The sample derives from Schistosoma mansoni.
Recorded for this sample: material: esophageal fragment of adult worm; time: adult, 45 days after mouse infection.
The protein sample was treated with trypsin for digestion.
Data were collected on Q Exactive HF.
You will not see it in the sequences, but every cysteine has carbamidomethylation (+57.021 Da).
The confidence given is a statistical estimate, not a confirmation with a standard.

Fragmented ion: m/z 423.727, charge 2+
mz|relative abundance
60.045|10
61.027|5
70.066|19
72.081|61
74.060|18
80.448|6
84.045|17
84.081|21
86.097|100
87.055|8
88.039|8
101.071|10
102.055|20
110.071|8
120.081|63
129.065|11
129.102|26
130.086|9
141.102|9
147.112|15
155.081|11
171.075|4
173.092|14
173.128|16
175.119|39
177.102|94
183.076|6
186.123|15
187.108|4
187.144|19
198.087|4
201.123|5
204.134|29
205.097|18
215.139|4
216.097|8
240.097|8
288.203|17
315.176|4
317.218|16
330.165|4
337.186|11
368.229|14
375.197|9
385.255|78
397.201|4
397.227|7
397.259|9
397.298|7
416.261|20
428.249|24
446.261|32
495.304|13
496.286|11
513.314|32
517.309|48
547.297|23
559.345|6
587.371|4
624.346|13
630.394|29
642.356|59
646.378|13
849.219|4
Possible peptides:
1. GFEQPIR (prob. 99%)
PTMs: none | Explained intensity: 49% | Bonds covered: 5 of 6 | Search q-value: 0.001 | Stretches of unproven order: G1-F2
Ions assigned:
m/z 86.097: Imm-L/I
m/z 177.102: a2
m/z 385.255: y3
m/z 120.081: Imm-F
m/z 642.356: y5
m/z 175.119: y1
m/z 513.314: y4
m/z 102.055: Imm-E
m/z 70.066: Imm-P
m/z 205.097: b2
m/z 84.045: Imm-E-H2O
m/z 288.203: y2
m/z 368.229: y3-NH3
m/z 495.304: y4-H2O
m/z 624.346: y5-H2O
m/z 496.286: y4-NH3
m/z 101.071: Imm-Q